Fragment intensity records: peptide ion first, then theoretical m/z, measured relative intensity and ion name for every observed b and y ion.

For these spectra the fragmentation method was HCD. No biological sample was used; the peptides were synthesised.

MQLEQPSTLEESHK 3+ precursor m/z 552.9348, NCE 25
147.113 12 y_1
260.106 56 b_2
373.190 12 b_3
422.214 2 y_7++
500.246 2 y_4
502.233 2 b_4
514.256 30 y_9++
578.286 14 y_10++
629.289 19 y_5
630.292 23 b_5
642.807 16 y_11++
699.349 100 y_12++
742.373 14 y_6
763.378 21 y_13++
843.421 23 y_7
930.453 7 y_8
1027.505 37 y_9
1028.508 16 b_9

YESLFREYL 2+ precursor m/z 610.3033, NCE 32
132.102 4 y_1
293.113 24 b_2
295.165 2 y_2
380.145 6 b_3
580.309 7 y_4
727.377 26 y_5
796.399 5 b_6
840.461 14 y_6
925.441 7 b_7
927.493 100 y_7
1056.536 19 y_8
1088.505 3 b_8

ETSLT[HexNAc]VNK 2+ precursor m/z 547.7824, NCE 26
147.113 5 y_1
231.098 46 b_2
261.156 68 y_2
318.130 4 b_3
360.224 51 y_3
431.214 3 b_4
664.351 23 y_4
777.435 13 y_5
864.467 100 y_6
965.515 4 y_7